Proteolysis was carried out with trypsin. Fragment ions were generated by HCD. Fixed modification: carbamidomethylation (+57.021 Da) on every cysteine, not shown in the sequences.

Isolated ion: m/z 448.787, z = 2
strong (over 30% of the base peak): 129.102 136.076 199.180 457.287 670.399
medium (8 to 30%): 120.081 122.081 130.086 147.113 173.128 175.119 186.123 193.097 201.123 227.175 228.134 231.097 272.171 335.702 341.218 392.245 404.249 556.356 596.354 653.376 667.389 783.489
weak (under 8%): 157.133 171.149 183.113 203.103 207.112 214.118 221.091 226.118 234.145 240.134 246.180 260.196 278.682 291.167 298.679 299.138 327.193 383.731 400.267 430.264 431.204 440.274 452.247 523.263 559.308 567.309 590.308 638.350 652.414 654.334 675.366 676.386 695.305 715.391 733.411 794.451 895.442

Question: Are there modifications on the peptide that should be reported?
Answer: No modifications to list.

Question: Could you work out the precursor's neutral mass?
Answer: Take the m/z, subtract 1.00728, multiply what remains by 2, and you get 895.559 Da.

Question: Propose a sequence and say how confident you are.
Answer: LLNVGKPR
Probability correct: 99%

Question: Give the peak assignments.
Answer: 670.399 -> y6+ | 457.287 -> y4+ | 199.180 -> a2+ | 556.356 -> y5+ | 335.702 -> y6++ | 227.175 -> b2+ | 272.171 -> y2+ | 341.218 -> b3+ | 392.245 -> y7++ | 186.123 -> int. GK | 653.376 -> y6-NH3+ | 175.119 -> y1+ | 783.489 -> y7+ | 228.134 -> int. LN | 327.193 -> y6-NH3++ | 214.118 -> int. NV | 440.274 -> precursor-NH3++ | 278.682 -> y5++ | 383.731 -> y7-NH3++ | 400.267 -> y3+

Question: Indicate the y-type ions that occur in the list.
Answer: y1, y2, y3, y4, y5, y6 and y7.

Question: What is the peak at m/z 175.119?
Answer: The peak at m/z 175.119 belongs to y1+, i.e. the last residue (R), charge 1+.

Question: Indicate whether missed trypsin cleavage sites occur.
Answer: There are none.

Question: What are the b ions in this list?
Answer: b2 and b3.